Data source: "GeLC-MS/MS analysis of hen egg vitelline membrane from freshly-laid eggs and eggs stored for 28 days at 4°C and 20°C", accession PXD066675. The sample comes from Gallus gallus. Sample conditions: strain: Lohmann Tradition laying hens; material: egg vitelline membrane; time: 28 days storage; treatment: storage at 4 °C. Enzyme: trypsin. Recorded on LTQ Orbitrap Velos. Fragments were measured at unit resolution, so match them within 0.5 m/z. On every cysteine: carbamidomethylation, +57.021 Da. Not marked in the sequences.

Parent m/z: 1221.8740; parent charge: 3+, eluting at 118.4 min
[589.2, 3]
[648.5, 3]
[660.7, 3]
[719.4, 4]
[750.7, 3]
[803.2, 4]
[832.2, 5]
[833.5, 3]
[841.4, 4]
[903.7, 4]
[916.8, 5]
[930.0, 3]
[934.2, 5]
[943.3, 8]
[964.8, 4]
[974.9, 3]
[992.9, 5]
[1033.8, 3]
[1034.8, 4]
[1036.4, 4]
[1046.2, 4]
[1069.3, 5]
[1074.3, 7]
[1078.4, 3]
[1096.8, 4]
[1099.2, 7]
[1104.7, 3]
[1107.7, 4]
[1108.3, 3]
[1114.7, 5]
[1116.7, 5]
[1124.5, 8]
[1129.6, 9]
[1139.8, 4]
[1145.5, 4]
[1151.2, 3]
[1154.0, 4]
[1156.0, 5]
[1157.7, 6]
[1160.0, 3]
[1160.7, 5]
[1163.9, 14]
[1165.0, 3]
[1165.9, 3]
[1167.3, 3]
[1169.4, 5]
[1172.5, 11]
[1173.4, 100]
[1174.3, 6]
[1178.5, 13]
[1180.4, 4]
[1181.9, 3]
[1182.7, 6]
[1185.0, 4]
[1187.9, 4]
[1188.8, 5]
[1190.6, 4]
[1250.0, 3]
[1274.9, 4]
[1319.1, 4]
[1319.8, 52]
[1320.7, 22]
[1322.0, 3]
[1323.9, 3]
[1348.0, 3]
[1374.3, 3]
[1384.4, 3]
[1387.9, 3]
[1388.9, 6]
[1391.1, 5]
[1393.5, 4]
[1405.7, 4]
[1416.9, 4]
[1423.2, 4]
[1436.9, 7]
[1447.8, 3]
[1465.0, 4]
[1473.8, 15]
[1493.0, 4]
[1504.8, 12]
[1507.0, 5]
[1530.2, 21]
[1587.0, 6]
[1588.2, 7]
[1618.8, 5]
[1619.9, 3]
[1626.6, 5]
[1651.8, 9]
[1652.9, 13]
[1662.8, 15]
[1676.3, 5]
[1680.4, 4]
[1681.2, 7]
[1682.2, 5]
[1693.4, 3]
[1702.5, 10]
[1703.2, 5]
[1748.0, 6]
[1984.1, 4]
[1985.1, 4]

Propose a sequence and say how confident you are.
AVGLSEDVTHYFPTYGFCDSADDFHILDETEL [0.99]

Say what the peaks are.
{"719.4": "y6", "1116.7": "y9", "1504.8": "y13", "1984.1": "y17", "1173.4": "y20++", "1618.8": "y27++", "1172.5": "b11", "1319.8": "b12", "943.3": "b17++", "1651.8": "b29++", "1702.5": "b30++", "1178.5": "b31+++", "1129.6": "b30-H2O+++", "1652.9": "a15", "1320.7": "b12 M+1", "1985.1": "y17 M+1"}

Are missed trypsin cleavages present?
None.

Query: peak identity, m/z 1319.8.
m/z 1319.8 = b12; the first 12 residues (AVGLSEDVTHYF), charge 1+.

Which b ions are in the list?
b11, b12, b17, b29, b30 and b31.